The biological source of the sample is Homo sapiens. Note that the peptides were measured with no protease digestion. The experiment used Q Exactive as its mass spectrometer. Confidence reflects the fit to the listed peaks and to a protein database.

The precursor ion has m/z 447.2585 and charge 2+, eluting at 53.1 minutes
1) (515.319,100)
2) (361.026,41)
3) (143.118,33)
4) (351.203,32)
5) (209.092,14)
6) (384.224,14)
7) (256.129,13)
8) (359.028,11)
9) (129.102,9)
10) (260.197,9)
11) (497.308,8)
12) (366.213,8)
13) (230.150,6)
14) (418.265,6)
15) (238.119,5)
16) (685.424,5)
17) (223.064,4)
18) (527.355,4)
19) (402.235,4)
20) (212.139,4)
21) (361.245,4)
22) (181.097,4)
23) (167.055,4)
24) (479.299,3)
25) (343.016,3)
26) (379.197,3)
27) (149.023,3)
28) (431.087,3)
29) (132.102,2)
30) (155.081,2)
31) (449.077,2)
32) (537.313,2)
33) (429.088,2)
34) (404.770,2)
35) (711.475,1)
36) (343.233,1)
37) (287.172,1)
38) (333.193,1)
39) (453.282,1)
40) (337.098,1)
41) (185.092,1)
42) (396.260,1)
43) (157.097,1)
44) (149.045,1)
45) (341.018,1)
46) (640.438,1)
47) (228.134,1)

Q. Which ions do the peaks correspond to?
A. 132.10 is y1 +L, 260.20 is y2 +K, 361.25 is y3 +T, 418.27 is y4 +G, 515.32 is y5 +P, 685.42 is y7 +GL, 209.09 is b2 +[Gln->pyro-Glu]-QP, 379.20 is b4 +GL, 343.23 is y3-H2O, 497.31 is y5-H2O, 181.10 is a2, 238.12 is a3, 351.20 is a4, 155.08 is internal PG, 212.14 is internal TK-H2O, 230.15 is internal TK, 256.13 is internal PGT, 287.17 is internal GTK, 384.22 is internal PGTK

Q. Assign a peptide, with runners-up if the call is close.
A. [Gln->pyro-Glu]-QPGLPGTKL, secure